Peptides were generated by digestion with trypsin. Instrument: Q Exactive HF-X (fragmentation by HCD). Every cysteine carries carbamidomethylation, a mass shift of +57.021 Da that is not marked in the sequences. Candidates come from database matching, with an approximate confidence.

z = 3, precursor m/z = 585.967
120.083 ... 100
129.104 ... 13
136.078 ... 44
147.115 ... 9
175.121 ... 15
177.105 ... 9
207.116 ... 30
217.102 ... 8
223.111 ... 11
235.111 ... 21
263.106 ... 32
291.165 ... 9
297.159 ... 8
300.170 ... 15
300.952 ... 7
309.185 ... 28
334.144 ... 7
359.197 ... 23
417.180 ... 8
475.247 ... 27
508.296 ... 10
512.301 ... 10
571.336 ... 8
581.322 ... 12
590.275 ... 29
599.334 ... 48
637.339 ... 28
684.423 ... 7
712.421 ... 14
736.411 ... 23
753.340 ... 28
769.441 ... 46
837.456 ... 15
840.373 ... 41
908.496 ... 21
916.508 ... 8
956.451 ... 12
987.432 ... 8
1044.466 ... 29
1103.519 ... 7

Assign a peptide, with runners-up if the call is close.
{"RQINSLGFSYDWNR": "near certain"}

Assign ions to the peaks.
y1 at 175.121, y3 at 475.247, y4 at 590.275, y5 at 753.340, y6 at 840.373, y8 at 1044.466, b4 at 512.301, b5 at 599.334, b5++ at 300.170, b6 at 712.421, b7 at 769.441, b8 at 916.508, b5-H2O at 581.322, b5-H2O++ at 291.165, a5 at 571.336, a6 at 684.423, internal FS-CO at 207.116, internal FS-H2O at 217.102, internal FS at 235.111, imm(F) at 120.083, imm(Y) at 136.078
Likely interfering peptide: FDATVEVAYR, 2+, precursor 585.80. Ions: b2 at 263.106, b3 at 334.144, y4 at 508.296, y5 at 637.339, y6 at 736.411, y7 at 837.456, y8 at 908.496